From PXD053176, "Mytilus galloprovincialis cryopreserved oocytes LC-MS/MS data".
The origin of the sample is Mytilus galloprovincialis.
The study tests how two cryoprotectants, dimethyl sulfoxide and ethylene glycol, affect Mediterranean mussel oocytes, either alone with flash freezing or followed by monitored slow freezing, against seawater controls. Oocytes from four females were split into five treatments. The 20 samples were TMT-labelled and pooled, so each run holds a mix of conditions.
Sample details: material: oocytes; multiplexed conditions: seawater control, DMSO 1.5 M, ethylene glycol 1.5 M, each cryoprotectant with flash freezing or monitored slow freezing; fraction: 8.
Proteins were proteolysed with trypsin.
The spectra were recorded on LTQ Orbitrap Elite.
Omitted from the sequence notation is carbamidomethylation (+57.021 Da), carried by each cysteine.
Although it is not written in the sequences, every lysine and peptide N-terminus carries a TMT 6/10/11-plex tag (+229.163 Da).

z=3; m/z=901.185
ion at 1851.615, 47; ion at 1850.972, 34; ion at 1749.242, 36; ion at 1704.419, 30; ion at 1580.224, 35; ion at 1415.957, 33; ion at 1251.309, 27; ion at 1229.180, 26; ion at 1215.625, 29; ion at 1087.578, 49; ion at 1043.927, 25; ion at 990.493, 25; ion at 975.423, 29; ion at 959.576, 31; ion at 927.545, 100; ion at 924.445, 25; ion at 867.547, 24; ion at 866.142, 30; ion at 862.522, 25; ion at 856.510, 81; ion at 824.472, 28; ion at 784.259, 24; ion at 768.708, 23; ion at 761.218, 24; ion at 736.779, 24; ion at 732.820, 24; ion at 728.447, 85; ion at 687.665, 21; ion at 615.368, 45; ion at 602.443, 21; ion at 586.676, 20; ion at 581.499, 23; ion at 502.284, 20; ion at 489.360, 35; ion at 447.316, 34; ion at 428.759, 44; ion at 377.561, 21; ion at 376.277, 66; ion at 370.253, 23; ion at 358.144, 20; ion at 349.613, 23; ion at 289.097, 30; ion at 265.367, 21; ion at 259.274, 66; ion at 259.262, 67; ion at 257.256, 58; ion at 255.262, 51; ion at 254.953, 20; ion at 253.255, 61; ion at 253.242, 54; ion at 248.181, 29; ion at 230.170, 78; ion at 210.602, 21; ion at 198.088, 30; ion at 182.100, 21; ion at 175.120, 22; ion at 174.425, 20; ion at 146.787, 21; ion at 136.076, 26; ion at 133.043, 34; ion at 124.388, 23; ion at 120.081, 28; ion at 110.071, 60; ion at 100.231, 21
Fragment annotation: 376.28 y1 +K; 489.36 y2 +L; 602.44 y3 +L; 862.52 y5 +ME; 959.58 y6 +P; 615.37 b5; 728.45 b6 +L; 856.51 b8 +AG; 927.55 b9 +A; 1087.58 b10 +C; 1215.63 b11 +Q; 289.10 internal GAC; 358.14 internal PME; 133.04 imm C(cam); 230.17 intact tag
Proposed sequence: LSAGGLAGACQIIVTTPMELLK
Match confidence: 99%
Modified residues: only the fixed ones | Calculated mass: 2700.5324 Da | Bonds covered: 11 of 21 | Protein match: Mitochondrial 1-like glutamate carrier (AM593_01024, A0A3L5TR13) | Position in protein: 108-129 | Precursor neutral mass: 2700.533 Da | Stretches of unproven order: L1-G5, A7-G8, I12-T16, M18-E19